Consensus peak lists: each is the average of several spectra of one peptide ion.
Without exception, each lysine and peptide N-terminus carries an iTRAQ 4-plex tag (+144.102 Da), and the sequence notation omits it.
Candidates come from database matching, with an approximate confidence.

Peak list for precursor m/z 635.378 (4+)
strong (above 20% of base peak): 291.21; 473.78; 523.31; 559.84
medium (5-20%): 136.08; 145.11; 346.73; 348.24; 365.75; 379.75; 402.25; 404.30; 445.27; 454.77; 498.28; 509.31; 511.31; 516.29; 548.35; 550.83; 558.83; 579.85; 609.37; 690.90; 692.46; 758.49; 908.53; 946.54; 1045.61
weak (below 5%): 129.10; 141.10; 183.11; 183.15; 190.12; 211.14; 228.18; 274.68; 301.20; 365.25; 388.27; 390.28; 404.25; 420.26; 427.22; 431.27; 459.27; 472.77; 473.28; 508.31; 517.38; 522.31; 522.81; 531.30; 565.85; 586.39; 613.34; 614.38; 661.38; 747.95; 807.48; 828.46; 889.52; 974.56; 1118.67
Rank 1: MKPLMGVIYVPLTDKEK
How sure: near certain
PTMs: only the fixed ones | Calculated monoisotopic mass: 2537.4812 Da | Intensity explained: 77% | Residues the ladder does not order: M1-K2, P3-L4
Identified fragments: {"291.21": "y1", "420.26": "y2", "692.46": "y3", "346.73": "y3^2+", "807.48": "y4", "404.25": "y4^2+", "908.53": "y5", "454.77": "y5^2+", "511.31": "y6^2+", "1118.67": "y7", "559.84": "y7^2+", "609.37": "y8^2+", "690.90": "y9^2+", "548.35": "b2", "274.68": "b2^2+", "758.49": "b4", "379.75": "b4^2+", "889.52": "b5", "445.27": "b5^2+", "946.54": "b6", "473.78": "b6^2+", "1045.61": "b7", "523.31": "b7^2+", "579.85": "b8^2+", "661.38": "b9^2+", "402.25": "y2-H2O", "550.83": "y7-H2O^2+", "183.15": "int. PL-CO", "211.14": "int. PL", "427.22": "int. PLTD", "473.28": "int. IYVP", "498.28": "int. PLMGV", "614.38": "int. KPLM", "828.46": "int. PLTDKE", "136.08": "immonium Y", "145.11": "intact tag"}

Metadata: Sample: Plasmodium falciparum. Fragmentation mode: HCD.